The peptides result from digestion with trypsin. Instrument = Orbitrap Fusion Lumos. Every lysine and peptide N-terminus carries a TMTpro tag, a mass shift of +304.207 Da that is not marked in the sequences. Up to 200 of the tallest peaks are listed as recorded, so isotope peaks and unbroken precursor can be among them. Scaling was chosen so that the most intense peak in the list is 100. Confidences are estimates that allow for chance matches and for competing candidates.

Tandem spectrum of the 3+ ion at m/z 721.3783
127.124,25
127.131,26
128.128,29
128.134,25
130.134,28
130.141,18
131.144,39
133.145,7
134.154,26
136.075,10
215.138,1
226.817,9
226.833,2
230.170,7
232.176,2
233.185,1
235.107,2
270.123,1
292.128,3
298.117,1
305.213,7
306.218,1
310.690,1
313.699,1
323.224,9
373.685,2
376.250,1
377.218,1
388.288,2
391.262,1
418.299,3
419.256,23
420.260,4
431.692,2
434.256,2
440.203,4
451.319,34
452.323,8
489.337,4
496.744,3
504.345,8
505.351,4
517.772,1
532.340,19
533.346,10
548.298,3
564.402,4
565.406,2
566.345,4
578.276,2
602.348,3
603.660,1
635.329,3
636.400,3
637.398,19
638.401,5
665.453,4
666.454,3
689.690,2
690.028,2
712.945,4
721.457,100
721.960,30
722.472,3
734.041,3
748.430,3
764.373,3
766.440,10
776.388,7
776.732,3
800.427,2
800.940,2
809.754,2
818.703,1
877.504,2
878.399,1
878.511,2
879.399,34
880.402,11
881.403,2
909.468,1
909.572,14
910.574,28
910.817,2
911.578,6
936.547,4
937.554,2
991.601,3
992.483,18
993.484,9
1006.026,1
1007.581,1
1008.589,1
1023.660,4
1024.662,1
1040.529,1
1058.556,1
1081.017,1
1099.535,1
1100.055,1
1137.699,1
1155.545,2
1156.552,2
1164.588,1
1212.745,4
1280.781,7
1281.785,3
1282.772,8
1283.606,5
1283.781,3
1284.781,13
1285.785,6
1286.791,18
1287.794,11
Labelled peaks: tag reporter (127.124), tag reporter (127.131), tag reporter (128.128), tag reporter (128.134), tag reporter (130.134), tag reporter (130.141), tag reporter (131.144), tag reporter (133.145), tag reporter (134.154), imm. Y (136.075), int. YAG (292.128), whole tag (305.213), whole tag 13C (306.218), y2-NH3^2+ (310.690), b1 (434.256), y1 (451.319), y1 13C (452.323), b2 (548.298), b3 (635.329), y2 (637.398), y2 13C (638.401), y3-H2O (748.430), b4 (764.373), y3 (766.440), b5 (879.399), b5 13C (880.402), b5 13C2 (881.403), y5 (936.547), y5 13C (937.554), b6 (992.483), b6 13C (993.484), y6 (1007.581), y6 13C (1008.589), b7 (1155.545), b7 13C (1156.552), b9 (1283.606)
Candidate: ENSEDIYAGIEWK
Chance of being right: 99%
Calculated monoisotopic mass: 2161.1188 Da
Precursor mass error: -2.7 ppm
Matched intensity: 48%
Backbone bonds with an ion: 12 of 12
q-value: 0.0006
Precursor neutral mass: 2161.113 Da